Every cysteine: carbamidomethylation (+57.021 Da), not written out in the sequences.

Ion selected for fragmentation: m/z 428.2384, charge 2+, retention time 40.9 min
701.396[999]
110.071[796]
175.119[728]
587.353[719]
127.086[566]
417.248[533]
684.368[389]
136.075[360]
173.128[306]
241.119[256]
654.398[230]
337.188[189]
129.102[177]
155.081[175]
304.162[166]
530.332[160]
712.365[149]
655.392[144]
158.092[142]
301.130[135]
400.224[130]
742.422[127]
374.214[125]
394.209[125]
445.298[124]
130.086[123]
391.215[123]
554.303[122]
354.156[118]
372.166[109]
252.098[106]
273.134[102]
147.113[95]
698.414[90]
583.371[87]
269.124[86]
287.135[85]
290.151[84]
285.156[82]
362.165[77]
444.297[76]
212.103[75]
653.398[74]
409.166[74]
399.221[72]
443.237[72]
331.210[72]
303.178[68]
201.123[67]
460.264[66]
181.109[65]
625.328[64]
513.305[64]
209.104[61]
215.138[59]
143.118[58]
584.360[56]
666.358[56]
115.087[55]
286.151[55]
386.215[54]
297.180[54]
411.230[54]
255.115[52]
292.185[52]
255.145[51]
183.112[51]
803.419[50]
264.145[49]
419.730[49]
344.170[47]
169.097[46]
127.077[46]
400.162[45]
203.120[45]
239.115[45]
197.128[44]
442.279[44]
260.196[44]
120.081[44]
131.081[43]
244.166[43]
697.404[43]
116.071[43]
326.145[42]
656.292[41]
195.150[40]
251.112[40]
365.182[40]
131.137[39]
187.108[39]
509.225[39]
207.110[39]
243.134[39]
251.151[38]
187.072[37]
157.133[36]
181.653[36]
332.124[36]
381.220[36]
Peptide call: GPNGLIER
How sure: almost certain, 99%
Modified residues: none; Molecular formula: C36H62N12O12; Theoretical neutral mass: 854.4610 Da; Mass error: +1.4 ppm; Cleavages seen: 6 of 7
Interpreted peaks:
a2	127.086
b2	155.081
y1-NH3	158.092
y1	175.119
internal PN	212.103
internal IE-CO	215.138
internal IE	243.134
b3-H2O	251.112
b3-NH3	252.098
b3	269.124
internal NGL	285.156
y2-H2O	286.151
y2-NH3	287.135
y2	304.162
b4	326.145
y7-NH3²⁺	391.215
y3-NH3	400.224
y3	417.248
precursor-NH3²⁺	419.730
y4-NH3	513.305
y4	530.332
y5	587.353
y6-NH3	684.368
y6	701.396

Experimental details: The material is from Mycobacterium tuberculosis H37Rv. The sample was digested using trypsin. Recorded on Orbitrap Eclipse.